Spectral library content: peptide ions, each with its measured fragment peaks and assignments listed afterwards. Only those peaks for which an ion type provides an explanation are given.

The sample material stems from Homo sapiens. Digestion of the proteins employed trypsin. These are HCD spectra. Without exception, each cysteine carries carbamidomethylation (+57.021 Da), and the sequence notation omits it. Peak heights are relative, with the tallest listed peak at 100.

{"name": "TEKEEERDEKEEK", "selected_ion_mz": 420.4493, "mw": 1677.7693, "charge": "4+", "mzs": [102.0553,129.1022,130.0863,147.1126,203.1023,231.0972,258.1433,276.1552,322.6656,331.6711,354.8405,387.1869,405.1970,483.5663,500.2204,509.2279,651.7937,660.7982], "intensities": [19.3,100.0,22.7,33.3,30.9,13.1,21.4,12.5,47.4,11.5,6.8,19.2,8.1,9.4,9.7,22.1,11.2,15.7], "annotation": ["E immonium","y1-H2O","y1-NH3","y1","y3++","b2","y2-H2O","y2","y5-H2O++","y5++","y8+++","y3-H2O","y3","y11+++","b8-H2O++","b8++","y10-H2O++","y10++"]}
Confidence: secure, 99%

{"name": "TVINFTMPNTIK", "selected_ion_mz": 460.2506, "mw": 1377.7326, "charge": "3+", "mzs": [104.0530,120.0807,129.1021,130.0860,147.1125,173.1281,201.1239,212.1023,228.1337,260.1963,262.1182,286.6722,295.1405,313.1499,361.2434,426.2339,428.2486,475.2867,572.3393,575.3223,703.3801], "intensities": [69.6,89.6,71.2,27.1,47.1,99.2,27.5,19.1,26.4,16.0,9.8,22.0,14.6,34.8,14.1,8.9,15.4,10.1,100.0,9.3,22.9], "annotation": ["M immonium","F immonium","y1-H2O","y1-NH3","y1","a2","b2","int(PN)","int(IN)","y2","int(NF)","y5++","int(PNT-H2O)","int(PNT)","y3","int(PNTI)","b4","y4","y5","b5","y6"]}
Confidence: secure, 99%